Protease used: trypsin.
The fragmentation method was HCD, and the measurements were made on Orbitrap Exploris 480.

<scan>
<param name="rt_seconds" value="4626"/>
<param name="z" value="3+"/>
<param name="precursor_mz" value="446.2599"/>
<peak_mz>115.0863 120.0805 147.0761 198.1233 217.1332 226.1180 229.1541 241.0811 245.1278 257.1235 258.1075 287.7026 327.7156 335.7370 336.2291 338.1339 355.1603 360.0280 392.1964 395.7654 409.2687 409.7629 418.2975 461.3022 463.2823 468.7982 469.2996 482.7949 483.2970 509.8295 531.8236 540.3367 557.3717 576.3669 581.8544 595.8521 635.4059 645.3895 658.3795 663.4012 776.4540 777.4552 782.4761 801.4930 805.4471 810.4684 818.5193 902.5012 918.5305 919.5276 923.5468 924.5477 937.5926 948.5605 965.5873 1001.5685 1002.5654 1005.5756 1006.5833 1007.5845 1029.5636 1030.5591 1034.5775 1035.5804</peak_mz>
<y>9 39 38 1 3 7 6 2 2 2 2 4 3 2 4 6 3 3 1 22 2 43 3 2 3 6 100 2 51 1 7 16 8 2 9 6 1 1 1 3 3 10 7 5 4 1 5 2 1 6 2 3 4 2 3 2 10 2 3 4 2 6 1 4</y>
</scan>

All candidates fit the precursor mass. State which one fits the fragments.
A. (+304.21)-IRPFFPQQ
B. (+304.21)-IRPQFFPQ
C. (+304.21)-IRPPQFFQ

Answer A: (+304.21)-IRPFFPQQ.

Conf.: confident, 99%
Peak identities:
120.0805  Imm-F
147.0761  y1
198.1233  int PQ-CO
217.1332  int PF-CO
226.1180  int PQ
245.1278  int PF
257.1235  y2-H2O
258.1075  y2-NH3
287.7026  b2++
327.7156  b3-NH3++
336.2291  b3++
355.1603  y3-NH3
392.1964  int PFF
409.7629  b4++
418.2975  b1
483.2970  b5++
531.8236  b6++
557.3717  b2-NH3
595.8521  b7++
801.4930  b4-NH3
818.5193  b4
937.5926  a5
948.5605  b5-NH3
965.5873  b5